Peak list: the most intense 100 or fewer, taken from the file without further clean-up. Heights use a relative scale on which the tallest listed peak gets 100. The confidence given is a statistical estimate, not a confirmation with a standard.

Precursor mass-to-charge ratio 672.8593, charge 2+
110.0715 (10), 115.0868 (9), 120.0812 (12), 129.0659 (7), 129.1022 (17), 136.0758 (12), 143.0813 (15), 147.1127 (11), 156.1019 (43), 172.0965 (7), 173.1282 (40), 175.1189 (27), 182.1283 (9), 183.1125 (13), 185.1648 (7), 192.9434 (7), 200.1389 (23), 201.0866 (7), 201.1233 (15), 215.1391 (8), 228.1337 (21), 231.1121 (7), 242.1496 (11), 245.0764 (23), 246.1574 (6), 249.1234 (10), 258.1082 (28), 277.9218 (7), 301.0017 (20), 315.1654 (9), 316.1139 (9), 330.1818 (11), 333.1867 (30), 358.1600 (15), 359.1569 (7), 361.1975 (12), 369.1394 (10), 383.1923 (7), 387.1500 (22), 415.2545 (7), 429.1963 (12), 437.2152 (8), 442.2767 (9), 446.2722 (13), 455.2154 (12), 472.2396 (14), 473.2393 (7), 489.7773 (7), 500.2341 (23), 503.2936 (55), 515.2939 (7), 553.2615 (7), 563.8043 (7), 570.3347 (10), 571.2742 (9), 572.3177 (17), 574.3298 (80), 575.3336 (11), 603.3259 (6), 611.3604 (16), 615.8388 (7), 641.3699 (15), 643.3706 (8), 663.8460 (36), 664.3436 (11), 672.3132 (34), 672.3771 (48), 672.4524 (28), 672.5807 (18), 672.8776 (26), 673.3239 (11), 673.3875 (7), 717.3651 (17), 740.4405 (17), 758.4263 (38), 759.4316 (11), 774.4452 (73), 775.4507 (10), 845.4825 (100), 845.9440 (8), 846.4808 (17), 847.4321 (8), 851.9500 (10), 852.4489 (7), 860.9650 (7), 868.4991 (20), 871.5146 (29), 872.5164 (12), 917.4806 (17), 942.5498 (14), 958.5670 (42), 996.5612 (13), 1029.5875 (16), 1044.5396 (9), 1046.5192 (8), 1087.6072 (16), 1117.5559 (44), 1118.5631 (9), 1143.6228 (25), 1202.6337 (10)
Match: AADELAK[Lactyl]AGISAR 90%
Elemental formula: C56H97N17O21 | Mass error: -0.3 ppm | Explained intensity: 39% | Backbone bonds with an ion: 11 of 12 | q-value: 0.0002 | Protein match: transketolase (LOC113216888, A0A6J1TID0) | Measured neutral mass: 1343.704 Da | Stretches of unproven order: none
Fragment ions: a_2 at 115.0868 | b_2 at 143.0813 | y_1 at 175.1189 | int. AGI at 242.1496 | y_2 at 246.1574 | b_3 at 258.1082 | int. ADE at 316.1139 | y_3 at 333.1867 | int. DEL at 358.1600 | a_4 at 359.1569 | b_4-H2O at 369.1394 | b_4 at 387.1500 | int. ADEL at 429.1963 | y_4 at 446.2722 | a_5 at 472.2396 | a_5 M+1 at 473.2393 | b_5 at 500.2341 | y_5 at 503.2936 | b_6-H2O at 553.2615 | b_6 at 571.2742 | y_6 at 574.3298 | y_6 M+1 at 575.3336 | y_7 at 774.4452 | y_7 M+1 at 775.4507 | y_8 at 845.4825 | y_8 M+1 at 846.4808 | y_9 at 958.5670 | y_10 at 1087.6072 | y_11 at 1202.6337

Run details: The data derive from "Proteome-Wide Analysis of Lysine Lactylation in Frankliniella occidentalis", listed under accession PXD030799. Species: Frankliniella sp. BIOUG14947-G11. Sample conditions: material: whole insect; extract: anti-lactyllysine immunoaffinity enrichment. Proteins were subjected to digestion with trypsin. Peptides were fragmented with HCD and the spectra were recorded on Q Exactive HF.